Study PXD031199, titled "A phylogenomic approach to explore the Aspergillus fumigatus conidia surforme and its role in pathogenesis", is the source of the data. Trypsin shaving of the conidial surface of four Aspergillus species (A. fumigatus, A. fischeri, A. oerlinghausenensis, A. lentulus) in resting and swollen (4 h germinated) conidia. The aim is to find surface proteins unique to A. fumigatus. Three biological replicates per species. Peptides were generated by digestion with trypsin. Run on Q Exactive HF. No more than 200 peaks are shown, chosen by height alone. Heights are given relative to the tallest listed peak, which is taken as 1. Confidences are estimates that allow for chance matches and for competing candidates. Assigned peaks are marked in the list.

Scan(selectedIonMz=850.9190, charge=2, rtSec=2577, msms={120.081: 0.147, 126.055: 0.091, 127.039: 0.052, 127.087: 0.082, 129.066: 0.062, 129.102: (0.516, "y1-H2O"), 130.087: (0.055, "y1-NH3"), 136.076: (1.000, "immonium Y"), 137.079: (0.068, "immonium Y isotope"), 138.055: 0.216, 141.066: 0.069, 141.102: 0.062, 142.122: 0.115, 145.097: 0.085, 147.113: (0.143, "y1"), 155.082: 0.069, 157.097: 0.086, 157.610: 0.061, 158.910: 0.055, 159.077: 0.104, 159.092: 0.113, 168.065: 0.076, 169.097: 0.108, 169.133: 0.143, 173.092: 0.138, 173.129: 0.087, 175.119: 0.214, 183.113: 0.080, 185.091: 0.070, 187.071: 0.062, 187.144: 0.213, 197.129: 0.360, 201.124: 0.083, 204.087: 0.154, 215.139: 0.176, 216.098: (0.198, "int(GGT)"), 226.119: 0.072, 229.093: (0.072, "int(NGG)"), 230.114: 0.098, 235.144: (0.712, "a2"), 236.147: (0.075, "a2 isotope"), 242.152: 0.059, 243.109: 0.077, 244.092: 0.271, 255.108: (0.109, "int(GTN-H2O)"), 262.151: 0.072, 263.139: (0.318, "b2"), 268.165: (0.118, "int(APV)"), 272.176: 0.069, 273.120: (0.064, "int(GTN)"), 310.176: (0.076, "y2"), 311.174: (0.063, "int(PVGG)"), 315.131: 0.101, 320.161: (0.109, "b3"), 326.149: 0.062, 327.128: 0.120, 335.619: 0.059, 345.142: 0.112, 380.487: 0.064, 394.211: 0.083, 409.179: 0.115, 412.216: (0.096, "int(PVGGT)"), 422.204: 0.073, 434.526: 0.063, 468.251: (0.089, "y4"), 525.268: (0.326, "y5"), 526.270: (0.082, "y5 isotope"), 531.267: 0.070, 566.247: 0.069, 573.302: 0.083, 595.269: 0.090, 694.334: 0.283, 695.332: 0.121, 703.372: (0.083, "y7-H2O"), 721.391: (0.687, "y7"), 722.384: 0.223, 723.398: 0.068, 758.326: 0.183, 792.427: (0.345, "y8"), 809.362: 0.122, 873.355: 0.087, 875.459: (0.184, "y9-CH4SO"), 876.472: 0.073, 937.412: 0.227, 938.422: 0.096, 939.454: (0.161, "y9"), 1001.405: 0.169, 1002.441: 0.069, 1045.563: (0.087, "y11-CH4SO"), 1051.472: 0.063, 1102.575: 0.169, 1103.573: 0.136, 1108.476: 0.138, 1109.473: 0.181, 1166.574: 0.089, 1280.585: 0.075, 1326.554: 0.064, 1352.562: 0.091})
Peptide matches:
1. YVGTNGGLM[+15.9949]APVGGTYK 0.99
PTMs: oxidation on M9
Precursor error: -0.3 ppm
Backbone bonds with an ion: 9 of 16
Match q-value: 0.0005
Cleavage: one end was not made by the enzyme
Order not shown by the fragments: Y1-V2, T4-L8, P11-V12, G14-T15